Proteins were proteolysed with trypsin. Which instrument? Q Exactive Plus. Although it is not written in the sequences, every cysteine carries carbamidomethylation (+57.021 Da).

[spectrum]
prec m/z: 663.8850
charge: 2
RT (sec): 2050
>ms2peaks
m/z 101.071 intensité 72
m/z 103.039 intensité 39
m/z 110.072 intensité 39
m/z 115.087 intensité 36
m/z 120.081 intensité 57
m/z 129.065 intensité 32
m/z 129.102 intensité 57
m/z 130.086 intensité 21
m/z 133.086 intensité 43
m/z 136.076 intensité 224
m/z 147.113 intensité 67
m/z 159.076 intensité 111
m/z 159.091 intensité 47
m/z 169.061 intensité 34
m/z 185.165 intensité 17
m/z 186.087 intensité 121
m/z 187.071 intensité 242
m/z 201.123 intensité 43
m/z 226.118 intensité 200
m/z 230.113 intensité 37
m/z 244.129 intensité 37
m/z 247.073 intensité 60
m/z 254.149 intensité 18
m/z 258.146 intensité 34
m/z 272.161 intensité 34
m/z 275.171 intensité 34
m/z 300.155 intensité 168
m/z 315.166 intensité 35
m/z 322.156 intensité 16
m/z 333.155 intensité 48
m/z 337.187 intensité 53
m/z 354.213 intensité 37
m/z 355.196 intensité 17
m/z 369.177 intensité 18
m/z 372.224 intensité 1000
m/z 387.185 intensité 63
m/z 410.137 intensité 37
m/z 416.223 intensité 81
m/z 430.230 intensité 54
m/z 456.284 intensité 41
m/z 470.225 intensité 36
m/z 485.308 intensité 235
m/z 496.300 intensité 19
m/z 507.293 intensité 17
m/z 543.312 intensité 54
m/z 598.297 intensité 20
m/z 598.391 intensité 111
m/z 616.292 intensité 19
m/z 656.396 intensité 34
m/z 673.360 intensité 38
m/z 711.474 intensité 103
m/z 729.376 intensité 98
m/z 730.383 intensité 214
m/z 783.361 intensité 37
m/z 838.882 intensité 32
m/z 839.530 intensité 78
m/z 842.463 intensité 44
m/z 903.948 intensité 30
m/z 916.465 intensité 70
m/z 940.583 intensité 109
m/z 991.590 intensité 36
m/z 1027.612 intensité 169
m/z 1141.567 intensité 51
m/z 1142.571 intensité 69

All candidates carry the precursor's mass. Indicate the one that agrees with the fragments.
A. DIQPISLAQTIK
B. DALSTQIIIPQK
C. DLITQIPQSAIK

It is B, DALSTQIIIPQK. Ion matches (b and y): 1 for A, 15 for B and 1 for C.

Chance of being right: 0.99
Identified fragments: immonium Q (101.071), y1-H2O (129.102), y1-NH3 (130.086), y1 (147.113), a2 (159.076), b2-H2O (169.061), b2 (187.071), internal LS (201.123), internal PQ (226.118), internal TQ (230.113), y2-NH3 (258.146), a3 (272.161), y2 (275.171), b3 (300.155), y3-H2O (354.213), y3-NH3 (355.196), b4-H2O (369.177), y3 (372.224), b4 (387.185), internal LSTQ (430.230), internal TQII (456.284), b5-H2O (470.225), y4 (485.308), y5 (598.391), b6 (616.292), y6 (711.474), b7 (729.376), y7 (839.530), b8 (842.463), y8 (940.583), y9 (1027.612)